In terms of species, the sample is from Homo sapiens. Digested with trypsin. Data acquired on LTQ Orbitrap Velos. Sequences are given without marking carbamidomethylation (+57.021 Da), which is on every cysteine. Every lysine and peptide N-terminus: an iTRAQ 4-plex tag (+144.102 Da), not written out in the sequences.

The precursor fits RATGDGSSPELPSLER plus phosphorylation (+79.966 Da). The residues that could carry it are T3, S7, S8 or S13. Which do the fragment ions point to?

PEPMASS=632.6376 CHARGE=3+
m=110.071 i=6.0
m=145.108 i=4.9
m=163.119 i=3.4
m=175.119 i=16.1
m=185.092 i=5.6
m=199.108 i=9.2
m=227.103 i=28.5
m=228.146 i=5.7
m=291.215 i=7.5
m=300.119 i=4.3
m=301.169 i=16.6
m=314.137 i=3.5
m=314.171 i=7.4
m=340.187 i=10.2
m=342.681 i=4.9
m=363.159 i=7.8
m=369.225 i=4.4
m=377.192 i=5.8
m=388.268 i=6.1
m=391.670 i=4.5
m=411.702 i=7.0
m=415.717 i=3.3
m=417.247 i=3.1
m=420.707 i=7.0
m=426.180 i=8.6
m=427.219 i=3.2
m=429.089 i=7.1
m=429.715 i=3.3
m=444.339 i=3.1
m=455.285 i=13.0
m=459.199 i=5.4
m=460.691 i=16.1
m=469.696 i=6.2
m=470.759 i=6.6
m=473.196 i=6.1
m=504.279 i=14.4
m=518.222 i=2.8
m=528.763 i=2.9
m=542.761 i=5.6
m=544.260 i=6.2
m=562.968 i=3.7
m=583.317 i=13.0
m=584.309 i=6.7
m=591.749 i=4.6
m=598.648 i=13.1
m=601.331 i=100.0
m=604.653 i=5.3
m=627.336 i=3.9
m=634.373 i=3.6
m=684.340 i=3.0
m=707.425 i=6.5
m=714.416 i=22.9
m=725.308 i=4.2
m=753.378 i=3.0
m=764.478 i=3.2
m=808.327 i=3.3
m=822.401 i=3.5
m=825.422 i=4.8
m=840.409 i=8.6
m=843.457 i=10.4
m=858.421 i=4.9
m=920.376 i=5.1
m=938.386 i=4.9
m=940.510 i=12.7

The evidence from b5²⁺ at 363.159, b6²⁺ at 391.670 and b5 at 725.308 fits T3 and not S7. b5²⁺ at 363.159, b6²⁺ at 391.670 and b5 at 725.308 can be matched with the modification on T3, but not with it on S8. Evidence: y5²⁺ at 301.169, y5 at 601.331 and y6 at 714.416. Fits T3. Does not fit S13. Site: T3. Peptide: RAT(+79.97)GDGSSPELPSLER.

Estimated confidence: 99%
Assignments: 175.119 (y1); 417.247 (y3); 504.279 (y4); 601.331 (y5); 301.169 (y5²⁺); 714.416 (y6); 843.457 (y7); 940.510 (y8); 470.759 (y8²⁺); 725.308 (b5); 363.159 (b5²⁺); 391.670 (b6²⁺); 591.749 (b10²⁺); 583.317 (y5-H2O); 584.309 (y5-NH3); 455.285 (b3-H3PO4); 228.146 (b3-H3PO4²⁺); 627.336 (b5-H3PO4); 314.171 (b5-H3PO4²⁺); 342.681 (b6-H3PO4²⁺); 426.180 (b7-H2O²⁺); 858.421 (b8-H3PO4); 938.386 (b8-H2O); 429.715 (b8-H3PO4²⁺); 469.696 (b8-H2O²⁺); 518.222 (b9-H2O²⁺); 542.761 (b10-H3PO4²⁺); 185.092 (SP internal); 199.108 (PE-CO internal); 227.103 (PE internal); 314.137 (SPE internal); 340.187 (PEL internal); 427.219 (SPEL internal); 145.108 (tag ion)